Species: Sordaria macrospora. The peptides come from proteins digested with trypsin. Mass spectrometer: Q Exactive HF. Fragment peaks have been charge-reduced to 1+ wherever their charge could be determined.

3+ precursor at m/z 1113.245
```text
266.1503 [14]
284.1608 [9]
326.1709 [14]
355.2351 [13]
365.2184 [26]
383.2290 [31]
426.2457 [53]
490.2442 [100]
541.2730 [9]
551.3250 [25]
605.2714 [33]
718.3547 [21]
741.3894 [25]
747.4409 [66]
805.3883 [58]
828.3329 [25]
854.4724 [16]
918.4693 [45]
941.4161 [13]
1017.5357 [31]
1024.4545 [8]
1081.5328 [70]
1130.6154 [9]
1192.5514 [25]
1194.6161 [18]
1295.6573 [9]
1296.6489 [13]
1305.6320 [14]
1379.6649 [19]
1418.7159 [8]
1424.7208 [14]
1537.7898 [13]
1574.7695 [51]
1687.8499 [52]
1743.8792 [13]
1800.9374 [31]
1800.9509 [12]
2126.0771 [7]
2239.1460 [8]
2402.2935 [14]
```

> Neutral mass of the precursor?
Taking the proton mass 1.00728 off the m/z and then multiplying by 3 gives 3336.713 Da.

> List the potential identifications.
VSPVPAPVPSDLNEGDLLLETLYISLDPAM(+15.99)R, very high, 99%

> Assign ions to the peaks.
490.2442 = y4, 605.2714 = y5 +D, 718.3547 = y6 +L, 805.3883 = y7 +S, 918.4693 = y8 +I, 1081.5328 = y9 +Y, 541.2730 = y9^2, 1194.6161 = y10 +L, 1295.6573 = y11 +T, 1424.7208 = y12 +E, 1537.7898 = y13 +L, 284.1608 = b3 +VSP, 383.2290 = b4 +V, 551.3250 = b6 +PA, 747.4409 = b8 +PV, 1574.7695 = b16, 1687.8499 = b17 +L, 1800.9374 = b18 +L, 426.2457 = y4-64, 741.3894 = y7-64, 854.4724 = y8-64, 1017.5357 = y9-64, 1130.6154 = y10-64, 266.1503 = b3-18, 365.2184 = b4-18, 355.2351 = a4, 326.1709 = int LDP

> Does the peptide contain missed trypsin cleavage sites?
No site was missed.

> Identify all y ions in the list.
y4, y5, y6, y7, y8, y9, y10, y11, y12 and y13.

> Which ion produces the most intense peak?
At m/z 490.2442 the ion is y4, which denotes the last 4 residues (PAMR), charge 1+.